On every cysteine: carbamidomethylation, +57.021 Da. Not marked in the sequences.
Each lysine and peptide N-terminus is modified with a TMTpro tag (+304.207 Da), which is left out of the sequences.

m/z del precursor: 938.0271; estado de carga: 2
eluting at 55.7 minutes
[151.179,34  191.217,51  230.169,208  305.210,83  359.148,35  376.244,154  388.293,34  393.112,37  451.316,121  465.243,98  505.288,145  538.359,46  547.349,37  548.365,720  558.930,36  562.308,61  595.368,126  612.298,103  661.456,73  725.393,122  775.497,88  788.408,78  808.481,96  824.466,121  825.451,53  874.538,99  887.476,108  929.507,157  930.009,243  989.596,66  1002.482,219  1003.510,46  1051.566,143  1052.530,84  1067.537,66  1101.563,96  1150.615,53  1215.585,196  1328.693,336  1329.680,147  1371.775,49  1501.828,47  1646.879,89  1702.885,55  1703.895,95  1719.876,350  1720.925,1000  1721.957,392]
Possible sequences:
1. AEGPEVNVNLPK [90%]
Formula: C71[13C]14H141N17[15N]4O25
Monoisotopic mass: 1874.0759 Da
Precursor error: -19.3 ppm
Intensity explained: 29%
Species: Bos taurus
Peak annotations: 548.365 y2, 930.009 precursor-NH3++ iso1, 929.507 precursor-NH3++, 376.244 b1, 505.288 b2, 451.316 y1, 887.476 b6, 775.497 y4, 305.210 cleaved tag, 788.408 b5, 661.456 y3, 562.308 b3

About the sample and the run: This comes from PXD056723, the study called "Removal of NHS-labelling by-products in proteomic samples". The study covers Homo sapiens and Bos taurus. Experimental condition: strain: Expi293; material: cell line tryptic peptides; treatment: Tris quench. The proteins had been digested by trypsin. MS/MS on Orbitrap Ascend, fragmentation by HCD.